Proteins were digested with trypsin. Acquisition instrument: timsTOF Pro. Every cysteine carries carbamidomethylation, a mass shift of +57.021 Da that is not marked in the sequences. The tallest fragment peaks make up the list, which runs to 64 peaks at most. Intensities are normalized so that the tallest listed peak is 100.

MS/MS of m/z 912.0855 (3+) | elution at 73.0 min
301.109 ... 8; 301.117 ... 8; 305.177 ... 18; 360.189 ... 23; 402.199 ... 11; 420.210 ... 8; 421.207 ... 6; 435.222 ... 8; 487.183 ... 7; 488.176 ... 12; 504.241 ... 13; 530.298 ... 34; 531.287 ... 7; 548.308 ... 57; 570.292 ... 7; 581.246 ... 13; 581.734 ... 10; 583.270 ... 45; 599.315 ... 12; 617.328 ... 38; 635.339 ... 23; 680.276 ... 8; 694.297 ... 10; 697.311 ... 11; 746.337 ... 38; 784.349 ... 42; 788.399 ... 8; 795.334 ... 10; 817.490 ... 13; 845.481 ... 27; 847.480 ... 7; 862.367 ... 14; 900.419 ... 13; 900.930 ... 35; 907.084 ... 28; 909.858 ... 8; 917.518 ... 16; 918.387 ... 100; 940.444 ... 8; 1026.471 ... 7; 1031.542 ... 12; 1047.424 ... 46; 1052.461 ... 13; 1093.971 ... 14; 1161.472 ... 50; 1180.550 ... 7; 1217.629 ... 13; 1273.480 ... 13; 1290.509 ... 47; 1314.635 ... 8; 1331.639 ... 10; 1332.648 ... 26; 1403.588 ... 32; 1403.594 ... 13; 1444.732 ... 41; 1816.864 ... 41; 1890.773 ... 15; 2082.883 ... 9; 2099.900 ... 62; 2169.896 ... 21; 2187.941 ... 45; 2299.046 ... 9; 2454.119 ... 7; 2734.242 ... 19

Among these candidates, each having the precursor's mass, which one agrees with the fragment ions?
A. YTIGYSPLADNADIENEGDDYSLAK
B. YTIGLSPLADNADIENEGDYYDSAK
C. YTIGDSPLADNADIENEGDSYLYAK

B, YTIGLSPLADNADIENEGDYYDSAK. b and y ion matches: 1 for A, 22 for B and 1 for C.

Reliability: 99%
Matched peaks: 305.177: y3, 360.189: b3-H2O, 402.199: y4-H2O, 420.210: y4, 435.222: b4, 530.298: b5-H2O, 548.308: b5, 581.246: y10²⁺, 583.270: y5, 617.328: b6-H2O, 635.339: b6, 746.337: y6, 795.334: y14²⁺, 845.481: b8, 909.858: y16²⁺, 918.387: y8, 1031.542: b10, 1047.424: y9, 1093.971: y20²⁺, 1161.472: y10, 1273.480: y11-NH3, 1290.509: y11, 1314.635: b13-NH3, 1331.639: b13, 1403.594: y12, 1444.732: b14, 1816.864: b17, 2082.883: y19-NH3, 2099.900: y19, 2169.896: y20-NH3, 2734.242: parent